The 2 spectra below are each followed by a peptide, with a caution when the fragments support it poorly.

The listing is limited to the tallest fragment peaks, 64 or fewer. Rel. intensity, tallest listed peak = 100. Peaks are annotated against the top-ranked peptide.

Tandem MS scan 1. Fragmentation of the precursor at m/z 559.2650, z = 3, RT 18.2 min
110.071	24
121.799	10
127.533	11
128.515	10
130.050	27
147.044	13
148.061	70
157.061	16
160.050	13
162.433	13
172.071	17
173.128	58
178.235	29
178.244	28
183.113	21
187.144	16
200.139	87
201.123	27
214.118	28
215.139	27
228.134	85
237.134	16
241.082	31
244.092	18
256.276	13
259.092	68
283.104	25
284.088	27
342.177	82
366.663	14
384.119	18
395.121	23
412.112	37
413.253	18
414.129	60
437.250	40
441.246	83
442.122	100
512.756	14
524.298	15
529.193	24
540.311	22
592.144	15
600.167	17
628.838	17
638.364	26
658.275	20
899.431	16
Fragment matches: nothing assigned
Call: none found

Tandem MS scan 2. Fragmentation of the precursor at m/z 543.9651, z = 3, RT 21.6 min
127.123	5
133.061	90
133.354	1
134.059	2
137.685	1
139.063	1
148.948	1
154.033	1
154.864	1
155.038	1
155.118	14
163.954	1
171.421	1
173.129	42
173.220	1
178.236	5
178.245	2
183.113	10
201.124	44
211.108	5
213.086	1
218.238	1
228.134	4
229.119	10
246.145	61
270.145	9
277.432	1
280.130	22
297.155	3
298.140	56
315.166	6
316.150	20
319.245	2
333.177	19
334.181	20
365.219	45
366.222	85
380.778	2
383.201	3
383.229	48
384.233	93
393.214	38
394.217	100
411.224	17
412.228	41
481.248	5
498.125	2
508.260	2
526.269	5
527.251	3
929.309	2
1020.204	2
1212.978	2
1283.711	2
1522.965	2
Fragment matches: nothing assigned
Call: unassigned

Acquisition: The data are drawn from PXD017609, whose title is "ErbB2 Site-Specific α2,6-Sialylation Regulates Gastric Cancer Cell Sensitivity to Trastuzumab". Sample species: Homo sapiens. Sample details: material: ErbB2 immunoprecipitate, gel band. Proteolytic enzyme: trypsin. MS2 spectra: HCD, acquired on Orbitrap Fusion.